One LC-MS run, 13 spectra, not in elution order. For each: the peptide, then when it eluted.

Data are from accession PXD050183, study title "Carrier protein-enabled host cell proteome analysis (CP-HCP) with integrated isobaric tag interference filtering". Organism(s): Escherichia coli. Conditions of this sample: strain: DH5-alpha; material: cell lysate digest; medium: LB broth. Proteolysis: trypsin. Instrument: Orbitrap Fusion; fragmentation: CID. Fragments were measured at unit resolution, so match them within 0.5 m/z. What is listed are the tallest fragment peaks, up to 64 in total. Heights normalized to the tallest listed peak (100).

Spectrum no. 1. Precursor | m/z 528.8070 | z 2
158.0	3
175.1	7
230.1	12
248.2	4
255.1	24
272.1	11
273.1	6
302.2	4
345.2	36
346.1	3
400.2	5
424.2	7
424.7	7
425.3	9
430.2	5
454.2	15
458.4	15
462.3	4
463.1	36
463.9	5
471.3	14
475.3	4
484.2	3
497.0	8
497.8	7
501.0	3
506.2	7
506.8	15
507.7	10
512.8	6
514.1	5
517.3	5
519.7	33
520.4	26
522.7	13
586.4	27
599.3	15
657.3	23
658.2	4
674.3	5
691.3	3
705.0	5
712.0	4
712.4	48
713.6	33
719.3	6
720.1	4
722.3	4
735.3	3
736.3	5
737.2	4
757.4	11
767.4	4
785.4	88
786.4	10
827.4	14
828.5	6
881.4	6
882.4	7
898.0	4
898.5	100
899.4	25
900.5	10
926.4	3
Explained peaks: 175.1 y1 +R, 272.1 y2 +P, 400.2 y3 +Q, 471.3 y4 +A, 599.3 y5 +Q, 712.4 y6 +I, 345.2 b1 +(tmt)-D, 458.4 b2 +I, 586.4 b3 +Q, 657.3 b4 +A, 785.4 b5 +Q, 882.4 b6 +P, 158.0 y1-NH3, 255.1 y2-NH3, 454.2 y4-NH3, 767.4 b5-H2O, 430.2 a2, 757.4 a5, 519.7 prec-H2O^2, 658.2 b4 isotope, 786.4 b5 isotope
Top candidate: (tmt)-DIQAQPR, 99%
RT: 9.8 min

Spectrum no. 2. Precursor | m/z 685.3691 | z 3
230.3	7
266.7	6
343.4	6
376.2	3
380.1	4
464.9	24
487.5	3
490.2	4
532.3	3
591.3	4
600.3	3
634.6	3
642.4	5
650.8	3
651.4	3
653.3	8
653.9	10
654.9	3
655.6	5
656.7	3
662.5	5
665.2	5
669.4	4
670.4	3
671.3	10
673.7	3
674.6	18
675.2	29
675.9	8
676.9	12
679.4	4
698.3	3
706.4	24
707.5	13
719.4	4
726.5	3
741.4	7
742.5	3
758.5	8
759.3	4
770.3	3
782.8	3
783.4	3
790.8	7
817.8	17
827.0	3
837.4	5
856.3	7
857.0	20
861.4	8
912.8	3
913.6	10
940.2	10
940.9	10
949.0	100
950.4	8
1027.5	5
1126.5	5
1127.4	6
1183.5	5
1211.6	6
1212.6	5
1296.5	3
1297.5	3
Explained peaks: 532.3 y2 +K(tmt)R, 758.5 y4 +PE, 464.9 y6^2 +GL, 675.2 y9^2 +MC(cam)E, 343.4 b1 +(tmt)-L, 591.3 b3 +FT, 706.4 b4 +D, 837.4 b5 +M, 1126.5 b7 +C(cam)E, 1183.5 b8 +G, 1296.5 b9 +L, 940.9 b12^2 +PEK(tmt), 741.4 y4-NH3, 707.5 b4 isotope, 742.5 y4-NH3 isotope, 759.3 y4 isotope
Top candidate: (tmt)-LFTDMC(cam)EGLPEK(tmt)R, 99%
RT: 52.0 min

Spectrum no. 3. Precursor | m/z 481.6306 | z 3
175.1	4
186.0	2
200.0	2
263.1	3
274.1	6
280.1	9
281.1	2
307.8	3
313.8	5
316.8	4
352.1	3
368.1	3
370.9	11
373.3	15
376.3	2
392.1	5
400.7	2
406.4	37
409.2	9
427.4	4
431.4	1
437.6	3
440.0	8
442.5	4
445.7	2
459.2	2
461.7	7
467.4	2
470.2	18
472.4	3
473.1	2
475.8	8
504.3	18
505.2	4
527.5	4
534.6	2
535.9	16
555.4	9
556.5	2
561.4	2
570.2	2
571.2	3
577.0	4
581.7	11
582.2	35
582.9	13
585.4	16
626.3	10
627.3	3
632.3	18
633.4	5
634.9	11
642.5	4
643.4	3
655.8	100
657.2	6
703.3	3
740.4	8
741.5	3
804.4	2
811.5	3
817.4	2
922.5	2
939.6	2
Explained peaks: 175.1 y1 +R, 274.1 y2 +V, 373.3 y3 +V, 504.3 y4 +M, 632.3 y5 +Q, 316.8 y5^2, 703.3 y6 +A, 352.1 y6^2, 817.4 y7 +N, 409.2 y7^2, 555.4 b3 +(tmt)-LVL, 626.3 b4 +A, 740.4 b5 +N, 370.9 b5^2, 811.5 b6 +A, 406.4 b6^2, 939.6 b7 +Q, 470.2 b7^2, 535.9 b8^2 +M, 585.4 b9^2 +V, 634.9 b10^2 +V, 475.8 prec-H2O^3, 505.2 y4 isotope, 556.5 b3 isotope, 627.3 b4 isotope, 633.4 y5 isotope, 741.5 b5 isotope
Top candidate: (tmt)-LVLANAQMVVR, 99%
RT: 54.5 min

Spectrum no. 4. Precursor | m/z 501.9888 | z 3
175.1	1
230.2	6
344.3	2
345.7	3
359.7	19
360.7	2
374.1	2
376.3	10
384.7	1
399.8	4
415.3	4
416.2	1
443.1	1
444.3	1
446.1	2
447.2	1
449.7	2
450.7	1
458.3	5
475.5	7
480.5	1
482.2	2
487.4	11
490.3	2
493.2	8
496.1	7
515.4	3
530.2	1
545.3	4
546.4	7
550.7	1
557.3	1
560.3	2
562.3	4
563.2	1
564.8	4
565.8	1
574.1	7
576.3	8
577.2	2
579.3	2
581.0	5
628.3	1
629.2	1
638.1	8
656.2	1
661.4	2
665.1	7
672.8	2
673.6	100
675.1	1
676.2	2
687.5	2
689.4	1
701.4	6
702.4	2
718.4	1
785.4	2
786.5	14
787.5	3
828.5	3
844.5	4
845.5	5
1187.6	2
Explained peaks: 376.3 y1 +K(tmt), 475.5 y2 +V, 576.3 y3 +T, 689.4 y4 +L, 786.5 y5 +P, 581.0 y8^2 +AFR, 415.3 b2 +(tmt)-NA, 562.3 b3 +F, 718.4 b4 +R, 359.7 b4^2, 515.4 b7^2 +PLT, 564.8 b8^2 +V, 458.3 y2-NH3, 701.4 b4-NH3, 496.1 prec-H2O^3, 416.2 b2 isotope, 563.2 b3 isotope, 577.2 y3 isotope, 702.4 b4-NH3 isotope, 787.5 y5 isotope
Top candidate: (tmt)-NAFRPLTVK(tmt), 99%
RT: 18.2 min

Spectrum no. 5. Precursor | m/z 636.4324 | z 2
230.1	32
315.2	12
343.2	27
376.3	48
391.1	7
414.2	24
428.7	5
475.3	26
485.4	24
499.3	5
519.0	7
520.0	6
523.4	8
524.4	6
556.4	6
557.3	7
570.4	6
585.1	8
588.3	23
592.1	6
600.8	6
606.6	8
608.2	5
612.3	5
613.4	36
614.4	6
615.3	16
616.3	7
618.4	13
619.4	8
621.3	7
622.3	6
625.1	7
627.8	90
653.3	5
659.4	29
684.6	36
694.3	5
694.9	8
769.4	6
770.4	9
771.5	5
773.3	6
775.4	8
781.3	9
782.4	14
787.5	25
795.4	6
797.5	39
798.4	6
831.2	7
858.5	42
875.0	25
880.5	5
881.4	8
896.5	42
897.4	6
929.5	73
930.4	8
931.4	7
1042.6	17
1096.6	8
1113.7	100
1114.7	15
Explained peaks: 376.3 y1 +K(tmt), 475.3 y2 +V, 588.3 y3 +L, 659.4 y4 +A, 787.5 y5 +Q, 858.5 y6 +A, 929.5 y7 +A, 343.2 b1 +(tmt)-I, 414.2 b2 +A, 485.4 b3 +A, 613.4 b4 +Q, 684.6 b5 +A, 797.5 b6 +L, 896.5 b7 +V, 570.4 y3-H2O, 770.4 y5-NH3, 315.2 a1, 627.8 prec-H2O^2, 614.4 b4 isotope, 771.5 y5-NH3 isotope, 798.4 b6 isotope, 897.4 b7 isotope, 930.4 y7 isotope
Top candidate: (tmt)-IAAQALVK(tmt), 99%
RT: 25.9 min

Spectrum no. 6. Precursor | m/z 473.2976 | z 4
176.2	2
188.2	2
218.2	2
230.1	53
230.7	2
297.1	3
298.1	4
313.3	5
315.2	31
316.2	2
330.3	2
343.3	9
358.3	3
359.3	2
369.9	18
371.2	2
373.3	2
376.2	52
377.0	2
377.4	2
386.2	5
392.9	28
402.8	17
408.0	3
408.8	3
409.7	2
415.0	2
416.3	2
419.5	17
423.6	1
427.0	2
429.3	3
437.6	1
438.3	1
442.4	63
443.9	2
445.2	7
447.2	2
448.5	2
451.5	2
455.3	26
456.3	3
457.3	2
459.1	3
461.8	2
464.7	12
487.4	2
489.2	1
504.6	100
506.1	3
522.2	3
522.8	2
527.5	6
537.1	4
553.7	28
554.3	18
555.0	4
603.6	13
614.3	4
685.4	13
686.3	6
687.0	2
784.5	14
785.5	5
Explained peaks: 376.2 y1 +K(tmt), 419.5 y5^2, 504.6 y7^2 +GI, 553.7 y8^2 +V, 369.9 y8^3, 603.6 y9^2 +V, 402.8 y9^3, 343.3 b1 +(tmt)-I, 614.3 b4 +AEA, 685.4 b5 +A, 784.5 b6 +V, 392.9 b6^2, 442.4 b7^2 +V, 358.3 y1-H2O, 461.8 b8-H2O^2, 315.2 a1, 386.2 a2, 686.3 b5 isotope, 785.5 b6 isotope
Top candidate: (tmt)-IAEAAVVGIPHNIK(tmt), 99%
RT: 50.4 min

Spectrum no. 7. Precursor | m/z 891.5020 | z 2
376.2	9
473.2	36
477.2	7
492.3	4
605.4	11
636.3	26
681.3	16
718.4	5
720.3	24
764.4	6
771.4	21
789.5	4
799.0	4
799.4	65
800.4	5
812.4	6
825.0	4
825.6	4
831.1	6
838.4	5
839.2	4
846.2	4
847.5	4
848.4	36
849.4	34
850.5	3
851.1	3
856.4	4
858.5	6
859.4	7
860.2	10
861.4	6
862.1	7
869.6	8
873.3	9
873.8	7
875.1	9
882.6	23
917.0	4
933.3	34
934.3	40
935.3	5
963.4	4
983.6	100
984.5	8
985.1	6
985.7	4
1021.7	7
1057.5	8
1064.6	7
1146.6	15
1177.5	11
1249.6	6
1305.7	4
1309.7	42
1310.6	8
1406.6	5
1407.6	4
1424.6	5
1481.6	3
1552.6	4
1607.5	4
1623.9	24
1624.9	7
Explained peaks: 376.2 y1 +K(tmt), 477.2 y2 +T, 605.4 y3 +Q, 718.4 y4 +L, 789.5 y5 +A, 983.6 y7 +PP, 492.3 y7^2, 1146.6 y8 +Y, 1309.7 y9 +Y, 1424.6 y10 +D, 473.2 b3 +(tmt)-AGD, 636.3 b4 +Y, 799.4 b5 +Y, 1064.6 b8 +PPA, 1177.5 b9 +L, 1305.7 b10 +Q, 869.6 y6-NH3, 771.4 a5 or y5-H2O, 882.6 prec-H2O^2, 800.4 b5 isotope, 984.5 y7 isotope, 1310.6 y9 isotope
Top candidate: (tmt)-AGDYYPPALQTK(tmt), 99%
RT: 25.2 min

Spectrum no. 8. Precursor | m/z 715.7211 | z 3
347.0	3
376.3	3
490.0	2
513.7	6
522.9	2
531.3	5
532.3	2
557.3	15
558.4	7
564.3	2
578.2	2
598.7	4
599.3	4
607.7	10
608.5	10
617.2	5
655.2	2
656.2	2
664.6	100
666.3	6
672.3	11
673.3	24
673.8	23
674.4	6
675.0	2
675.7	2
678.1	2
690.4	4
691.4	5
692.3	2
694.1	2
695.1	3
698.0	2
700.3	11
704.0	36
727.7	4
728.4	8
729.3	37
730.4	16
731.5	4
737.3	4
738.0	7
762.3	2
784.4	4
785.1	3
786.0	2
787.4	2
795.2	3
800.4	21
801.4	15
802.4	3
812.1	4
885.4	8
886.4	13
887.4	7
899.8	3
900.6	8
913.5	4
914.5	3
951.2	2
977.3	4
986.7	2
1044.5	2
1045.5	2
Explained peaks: 557.3 y5, 672.3 y6 +D, 729.3 y7 +G, 800.4 y8 +A, 913.5 y9 +L, 787.4 b5, 886.4 b6 +V, 1044.5 b8 +SA, 673.3 b11^2 +STL, 607.7 b10-H2O^2, 664.6 b11-H2O^2, 558.4 y5 isotope, 730.4 y7 isotope, 887.4 b6 isotope, 914.5 y9 isotope, 1045.5 b8 isotope
Top candidate: (tmt)-LSPEMVSASTLAGDPITAR, 99%
RT: 84.7 min

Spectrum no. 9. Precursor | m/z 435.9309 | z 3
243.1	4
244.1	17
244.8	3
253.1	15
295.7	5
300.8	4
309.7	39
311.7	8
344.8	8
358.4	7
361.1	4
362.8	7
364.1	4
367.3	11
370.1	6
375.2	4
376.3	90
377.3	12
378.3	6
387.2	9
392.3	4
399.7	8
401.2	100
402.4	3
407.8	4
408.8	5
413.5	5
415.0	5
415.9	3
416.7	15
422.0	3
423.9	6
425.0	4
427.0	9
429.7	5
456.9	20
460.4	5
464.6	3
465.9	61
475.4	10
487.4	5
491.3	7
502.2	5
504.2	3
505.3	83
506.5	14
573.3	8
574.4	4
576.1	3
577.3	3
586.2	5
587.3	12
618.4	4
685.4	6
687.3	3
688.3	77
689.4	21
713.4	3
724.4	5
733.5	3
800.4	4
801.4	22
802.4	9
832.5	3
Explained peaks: 376.3 y1 +K(tmt), 505.3 y2 +E, 253.1 y2^2, 618.4 y3 +I, 309.7 y3^2, 733.5 y4 +D, 367.3 y4^2, 423.9 y5^2 +L, 573.3 b3 +(tmt)-TEL, 688.3 b4 +D, 801.4 b5 +I, 401.2 b5^2, 465.9 b6^2 +E, 456.9 b6-H2O^2, 377.3 y1 isotope, 689.4 b4 isotope, 802.4 b5 isotope
Top candidate: (tmt)-TELDIEK(tmt), 99%
RT: 19.0 min

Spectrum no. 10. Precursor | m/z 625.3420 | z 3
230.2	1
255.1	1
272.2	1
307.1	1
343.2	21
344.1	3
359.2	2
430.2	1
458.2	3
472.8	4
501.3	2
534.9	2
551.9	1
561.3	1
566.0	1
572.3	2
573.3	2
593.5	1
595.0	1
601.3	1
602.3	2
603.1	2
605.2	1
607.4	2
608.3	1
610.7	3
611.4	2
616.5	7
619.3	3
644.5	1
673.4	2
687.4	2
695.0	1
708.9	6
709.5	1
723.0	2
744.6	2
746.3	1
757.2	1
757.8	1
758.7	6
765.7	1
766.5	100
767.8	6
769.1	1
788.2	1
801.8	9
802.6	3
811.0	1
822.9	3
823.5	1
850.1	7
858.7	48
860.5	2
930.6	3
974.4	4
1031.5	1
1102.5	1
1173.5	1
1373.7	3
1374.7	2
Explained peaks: 343.2 y3 +APR, 458.2 y4 +D, 472.8 y6^2 +K(tmt)E, 1373.7 y11, 687.4 y11^2, 723.0 y12^2 +A, 758.7 y13^2 +A, 501.3 b3 +(tmt)-EAA, 744.6 b6 +ATA, 930.6 b8 +GE, 708.9 b10^2 +K(tmt)E, 766.5 b11^2 +D, 801.8 b12^2 +A, 1374.7 y11 isotope
Top candidate: (tmt)-EAAATAGEK(tmt)EDAPR, 99%
RT: 10.9 min

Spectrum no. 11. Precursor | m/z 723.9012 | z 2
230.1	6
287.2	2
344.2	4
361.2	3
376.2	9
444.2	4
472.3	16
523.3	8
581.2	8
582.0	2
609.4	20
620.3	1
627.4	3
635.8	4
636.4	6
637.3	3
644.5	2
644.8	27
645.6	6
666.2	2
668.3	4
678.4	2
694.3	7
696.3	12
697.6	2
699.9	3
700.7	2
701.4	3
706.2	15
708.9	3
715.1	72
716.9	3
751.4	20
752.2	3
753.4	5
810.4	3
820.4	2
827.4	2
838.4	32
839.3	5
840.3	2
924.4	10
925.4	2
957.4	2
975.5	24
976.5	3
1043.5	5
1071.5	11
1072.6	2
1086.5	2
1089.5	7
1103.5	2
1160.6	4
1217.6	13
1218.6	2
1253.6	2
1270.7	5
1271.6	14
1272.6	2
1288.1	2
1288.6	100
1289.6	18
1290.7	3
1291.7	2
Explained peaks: 376.2 y1 +K(tmt), 523.3 y2 +F, 694.3 y4 +GN, 751.4 y5 +G, 838.4 y6 +S, 975.5 y7 +H, 1103.5 y8 +Q, 1160.6 y9 +G, 287.2 b1 +(tmt)-G, 344.2 b2 +G, 472.3 b3 +Q, 609.4 b4 +H, 696.3 b5 +S, 753.4 b6 +G, 810.4 b7 +G, 924.4 b8 +N, 1071.5 b9 +F, 620.3 y3-NH3, 820.4 y6-H2O, 1086.5 y8-NH3, 678.4 b5-H2O, 444.2 a3, 1043.5 a9, 581.2 y9^2 or a4, 715.1 prec-H2O^2, 839.3 y6 isotope, 925.4 b8 isotope, 976.5 y7 isotope, 1072.6 b9 isotope
Top candidate: (tmt)-GGQHSGGNFK(tmt), 99%
RT: 8.9 min

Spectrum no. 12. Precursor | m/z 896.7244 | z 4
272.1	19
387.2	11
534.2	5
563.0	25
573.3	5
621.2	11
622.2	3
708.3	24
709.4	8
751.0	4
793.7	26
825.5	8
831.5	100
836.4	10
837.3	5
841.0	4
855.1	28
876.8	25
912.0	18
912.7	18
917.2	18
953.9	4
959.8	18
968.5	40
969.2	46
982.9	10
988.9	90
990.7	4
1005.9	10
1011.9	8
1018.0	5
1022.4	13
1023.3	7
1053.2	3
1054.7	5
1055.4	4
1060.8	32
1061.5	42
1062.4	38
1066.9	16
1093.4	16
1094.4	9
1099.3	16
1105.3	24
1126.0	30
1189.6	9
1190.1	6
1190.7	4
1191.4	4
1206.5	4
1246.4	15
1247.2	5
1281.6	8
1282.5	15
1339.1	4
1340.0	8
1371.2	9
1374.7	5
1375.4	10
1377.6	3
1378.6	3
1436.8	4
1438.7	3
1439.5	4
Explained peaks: 272.1 y2 +PR, 387.2 y3 +D, 534.2 y4 +F, 621.2 y5 +S, 708.3 y6 +S, 836.4 y7 +Q, 1022.4 y9 +DA, 1093.4 y10 +A, 1206.5 y11 +L, 917.2 y16^2, 573.3 b3 +(tmt)-IVM, 563.0 b6^2 +PPK(tmt), 841.0 b11^2, 876.8 b12^2 +A, 912.0 b13^2 +A, 968.5 b14^2 +L, 1061.5 b15^2 +W, 1126.0 b16^2 +Q, 1246.4 b18^2 +QL, 1281.6 b19^2 +A, 1339.1 b20^2 +D, 1374.7 b21^2 +A, 1438.7 b22^2 +Q, 959.8 b14-H2O^2, 1189.6 b17^2 or y11-NH3, 622.2 y5 isotope, 709.4 y6 isotope, 837.3 y7 isotope, 1023.3 y9 isotope, 1094.4 y10 isotope
Top candidate: (tmt)-IVMPPK(tmt)PDENTAALWQQLADAQSSFDPR, 99%
RT: 87.0 min

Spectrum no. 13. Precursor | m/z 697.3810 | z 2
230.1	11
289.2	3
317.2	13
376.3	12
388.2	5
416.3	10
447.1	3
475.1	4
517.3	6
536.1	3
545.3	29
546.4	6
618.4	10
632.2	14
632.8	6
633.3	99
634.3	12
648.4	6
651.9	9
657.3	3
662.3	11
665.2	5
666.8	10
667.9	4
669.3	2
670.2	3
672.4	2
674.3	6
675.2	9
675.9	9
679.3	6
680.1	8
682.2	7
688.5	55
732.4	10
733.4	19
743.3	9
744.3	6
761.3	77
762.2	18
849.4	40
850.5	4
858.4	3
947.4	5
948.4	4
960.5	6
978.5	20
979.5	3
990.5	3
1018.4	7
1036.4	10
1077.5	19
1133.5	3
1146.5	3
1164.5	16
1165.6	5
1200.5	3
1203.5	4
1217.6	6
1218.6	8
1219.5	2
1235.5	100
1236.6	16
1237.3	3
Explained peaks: 376.3 y1 +K(tmt), 633.3 y3 +PC(cam), 849.4 y5 +SE, 978.5 y6 +E, 1077.5 y7 +V, 317.2 b1 +(tmt)-S, 416.3 b2 +V, 545.3 b3 +E, 632.2 b4 +S, 761.3 b5 +E, 858.4 b6 +P, 1018.4 b7 +C(cam), 960.5 y6-H2O, 743.3 b5-H2O, 289.2 a1, 388.2 a2, 517.3 a3, 990.5 a7, 688.5 prec-H2O^2, 546.4 b3 isotope, 634.3 y3 isotope, 762.2 b5 isotope, 850.5 y5 isotope, 979.5 y6 isotope
Top candidate: (tmt)-SVESEPC(cam)K(tmt), 99%
RT: 13.6 min